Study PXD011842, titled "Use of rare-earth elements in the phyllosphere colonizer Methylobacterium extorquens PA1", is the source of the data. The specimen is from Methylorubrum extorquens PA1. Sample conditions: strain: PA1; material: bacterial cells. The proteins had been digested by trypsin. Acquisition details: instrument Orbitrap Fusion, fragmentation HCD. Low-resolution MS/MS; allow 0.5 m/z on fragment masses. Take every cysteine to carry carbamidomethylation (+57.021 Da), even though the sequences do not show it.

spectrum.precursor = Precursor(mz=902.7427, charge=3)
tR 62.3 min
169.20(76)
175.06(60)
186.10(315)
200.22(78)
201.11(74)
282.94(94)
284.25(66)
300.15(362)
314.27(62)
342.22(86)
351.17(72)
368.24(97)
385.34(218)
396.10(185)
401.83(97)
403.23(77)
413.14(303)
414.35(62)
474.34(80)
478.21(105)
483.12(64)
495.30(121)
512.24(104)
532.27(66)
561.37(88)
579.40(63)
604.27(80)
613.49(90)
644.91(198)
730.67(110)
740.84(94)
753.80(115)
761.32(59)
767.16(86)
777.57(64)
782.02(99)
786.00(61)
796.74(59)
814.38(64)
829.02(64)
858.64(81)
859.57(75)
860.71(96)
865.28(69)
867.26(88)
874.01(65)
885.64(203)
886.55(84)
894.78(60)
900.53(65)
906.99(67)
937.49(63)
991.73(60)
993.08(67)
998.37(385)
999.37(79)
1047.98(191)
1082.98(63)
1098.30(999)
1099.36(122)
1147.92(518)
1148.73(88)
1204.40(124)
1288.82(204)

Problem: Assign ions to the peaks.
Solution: {"b2-NH3": 169.20, "y1": 175.06, "b2": 186.10, "b3": 300.15, "b4-NH3": 396.10, "b4": 413.14, "b5-NH3": 495.30, "b5": 512.24, "b6": 613.49, "y10^2+": 644.91, "y12^2+": 753.80, "y5-NH3": 761.32, "b17^2+": 900.53, "y16^2+": 998.37, "y18^2+": 1098.30, "y19^2+": 1147.92, "y20^2+": 1204.40, "y10": 1288.82}

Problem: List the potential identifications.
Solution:
  ANNLVTVCEEAGCPNIGECWEKR | 0.99

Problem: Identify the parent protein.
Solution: Lipoyl synthase (lipA, A9W6I4), residues 61 to 83.